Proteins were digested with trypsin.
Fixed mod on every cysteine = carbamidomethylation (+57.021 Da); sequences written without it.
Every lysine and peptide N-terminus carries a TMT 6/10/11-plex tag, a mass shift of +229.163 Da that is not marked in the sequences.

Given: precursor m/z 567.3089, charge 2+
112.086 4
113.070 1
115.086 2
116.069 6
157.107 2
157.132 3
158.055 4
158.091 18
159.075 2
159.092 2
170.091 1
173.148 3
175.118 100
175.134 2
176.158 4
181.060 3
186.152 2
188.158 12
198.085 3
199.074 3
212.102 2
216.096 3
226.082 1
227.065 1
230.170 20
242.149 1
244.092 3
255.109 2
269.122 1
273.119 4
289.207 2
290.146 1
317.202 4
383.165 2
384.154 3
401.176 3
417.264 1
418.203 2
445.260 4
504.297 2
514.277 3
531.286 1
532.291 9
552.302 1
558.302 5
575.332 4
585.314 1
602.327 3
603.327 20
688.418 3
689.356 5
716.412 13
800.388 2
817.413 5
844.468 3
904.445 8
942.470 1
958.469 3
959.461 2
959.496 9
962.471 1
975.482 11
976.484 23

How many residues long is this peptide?
Residue count: 8.

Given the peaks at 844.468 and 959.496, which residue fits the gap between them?
The step is 115.028; aspartate (D) has residue mass 115.027 and matches it.

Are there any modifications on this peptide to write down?
No.

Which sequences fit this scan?
1. SQSAIQDR (99%)

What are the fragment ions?
112.086 Imm-R-NH3, 157.107 y1-H2O, 158.091 y1-NH3, 159.075 SA internal, 175.118 y1, 198.085 QS-H2O internal, 216.096 QS internal, 230.170 whole tag, 242.149 IQ internal, 244.092 QD internal, 273.119 y2-NH3, 289.207 a1, 290.146 y2, 317.202 b1, 401.176 y3-NH3, 417.264 a2, 418.203 y3, 445.260 b2, 504.297 a3, 514.277 b3-H2O, 531.286 y4, 532.291 b3, 558.302 precursor-H2O++, 575.332 a4, 585.314 b4-H2O, 602.327 y5, 603.327 b4, 688.418 a5, 689.356 y6, 716.412 b5, 800.388 y7-NH3, 817.413 y7, 844.468 b6, 942.470 b7-NH3, 959.496 b7

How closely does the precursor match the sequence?
The theoretical m/z is 567.3092, which gives an error of -0.6 ppm.

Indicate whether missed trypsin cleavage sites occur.
There are none.

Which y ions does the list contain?
y1, y2, y3, y4, y5, y6 and y7.

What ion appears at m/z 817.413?
Peak m/z 817.413 -> y7: the last 7 residues (QSAIQDR), charge 1+.